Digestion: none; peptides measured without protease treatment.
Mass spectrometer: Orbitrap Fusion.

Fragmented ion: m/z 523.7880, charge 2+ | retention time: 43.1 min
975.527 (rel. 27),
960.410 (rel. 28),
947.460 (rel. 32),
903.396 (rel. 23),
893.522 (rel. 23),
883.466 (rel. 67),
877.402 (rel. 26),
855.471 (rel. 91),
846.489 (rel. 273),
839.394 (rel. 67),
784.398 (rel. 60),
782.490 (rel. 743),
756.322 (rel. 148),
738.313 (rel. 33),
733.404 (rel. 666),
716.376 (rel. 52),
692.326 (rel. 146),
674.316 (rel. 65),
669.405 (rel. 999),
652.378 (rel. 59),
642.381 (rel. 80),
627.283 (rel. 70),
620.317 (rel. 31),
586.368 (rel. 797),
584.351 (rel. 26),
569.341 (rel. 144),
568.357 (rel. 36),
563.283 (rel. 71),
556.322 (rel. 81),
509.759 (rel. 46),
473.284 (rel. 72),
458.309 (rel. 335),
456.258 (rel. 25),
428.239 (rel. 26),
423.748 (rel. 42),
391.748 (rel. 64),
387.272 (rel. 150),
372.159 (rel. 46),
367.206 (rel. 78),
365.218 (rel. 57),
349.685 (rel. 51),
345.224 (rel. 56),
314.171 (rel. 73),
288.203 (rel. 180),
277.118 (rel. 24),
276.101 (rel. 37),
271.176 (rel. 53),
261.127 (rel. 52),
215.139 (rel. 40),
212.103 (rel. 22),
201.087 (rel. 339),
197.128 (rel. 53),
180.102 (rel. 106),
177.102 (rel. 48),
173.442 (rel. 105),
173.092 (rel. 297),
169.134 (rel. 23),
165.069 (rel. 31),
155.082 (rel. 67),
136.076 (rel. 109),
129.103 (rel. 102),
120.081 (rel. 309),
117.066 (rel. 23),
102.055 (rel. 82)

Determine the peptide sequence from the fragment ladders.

Precursor record: m/z 523.7880 | charge 2+ | neutral mass 1045.561 Da.

For the y series, read from the C-terminus and start from water plus a proton (19.018):
y2 288.203: +269.185 = a gap (could be L/I + R, in either order)
y3 387.272: +99.069 = V
y4 458.309: +71.037 = A
y5 586.368: +128.059 = Q
y6 733.404: +147.036 = M(+15.99)
y7 846.489: +113.085 = L/I
y8 975.527: +129.038 = E
From the final y ion to the full peptide (MH+): 71.04 = A

b ions read from the N-terminal end; the starting point is a proton (1.007):
b2 201.087: +200.080 = a gap (could be A + E, or C + P, in either order)
b3 314.171: +113.084 = L/I

The steps fix AELM[+15.9949]QAV(269.185 Da), where a mass stands for residues that they leave open. Leu and Ile weigh the same, so both are written L.

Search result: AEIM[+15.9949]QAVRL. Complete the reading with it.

- RL: calculated 269.185, observed 269.185
Its calculated mass is 1045.559 Da, and the precursor gives 1045.561.

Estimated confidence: high
Labelled peaks: 288.203 = y2; 387.272 = y3; 458.309 = y4; 586.368 = y5; 733.404 = y6; 367.206 = y6++; 846.489 = y7; 423.748 = y7++; 975.527 = y8; 201.087 = b2; 314.171 = b3; 271.176 = y2-NH3; 569.341 = y5-NH3; 669.405 = y6-CH4SO; 716.376 = y6-NH3; 782.490 = y7-CH4SO; 391.748 = y7-CH4SO++; 173.092 = a2; 261.127 = internal IM[+15.9949]; 276.101 = internal M[+15.9949]Q; 102.055 = immonium E